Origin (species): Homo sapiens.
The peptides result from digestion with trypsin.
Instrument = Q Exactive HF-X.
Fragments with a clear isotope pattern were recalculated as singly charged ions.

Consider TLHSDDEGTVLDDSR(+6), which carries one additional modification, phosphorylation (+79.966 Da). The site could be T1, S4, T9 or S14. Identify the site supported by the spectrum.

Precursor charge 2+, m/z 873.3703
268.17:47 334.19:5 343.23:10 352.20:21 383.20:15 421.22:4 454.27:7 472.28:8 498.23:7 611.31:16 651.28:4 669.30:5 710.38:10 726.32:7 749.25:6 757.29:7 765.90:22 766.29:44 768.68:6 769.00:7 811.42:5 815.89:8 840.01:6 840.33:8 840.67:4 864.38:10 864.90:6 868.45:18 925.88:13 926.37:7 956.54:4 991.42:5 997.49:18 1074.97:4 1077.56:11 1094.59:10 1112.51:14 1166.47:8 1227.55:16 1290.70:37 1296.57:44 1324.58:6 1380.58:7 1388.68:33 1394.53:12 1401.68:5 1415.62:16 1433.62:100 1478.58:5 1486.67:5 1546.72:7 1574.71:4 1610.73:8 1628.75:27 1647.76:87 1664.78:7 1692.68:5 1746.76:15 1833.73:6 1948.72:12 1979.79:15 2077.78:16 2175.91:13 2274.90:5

When tested against b3 at 352.20, y13^2 at 766.29 and y12 at 1394.53, the placement at S4 holds and the placement at T1 does not. Ion(s) y8 at 868.45, y9 at 997.49 and y11 at 1227.55: match for S4, no match for T9. y2 at 268.17, y8 at 868.45 and y9 at 997.49 can be matched with the modification on S4, but not with it on S14. site: S4 | peptide: TLHS(ph)DDEGTVLDDSR(+6).

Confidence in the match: very high
Peaks accounted for: 268.17 (y2), 334.19 (b3-H2O), 352.20 (b3), 383.20 (y3), 421.22 (b4-H3PO4), 498.23 (y4), 611.31 (y5), 651.28 (b6-H3PO4), 710.38 (y6), 749.25 (b6), 757.29 (y13-H2O^2), 766.29 (y13^2), 811.42 (y7), 868.45 (y8), 997.49 (y9), 1112.51 (y10), 1227.55 (y11), 1296.57 (y12-H3PO4), 1380.58 (b13-H3PO4), 1394.53 (y12), 1433.62 (y13-H3PO4), 1478.58 (b13), 1546.72 (y14-H3PO4)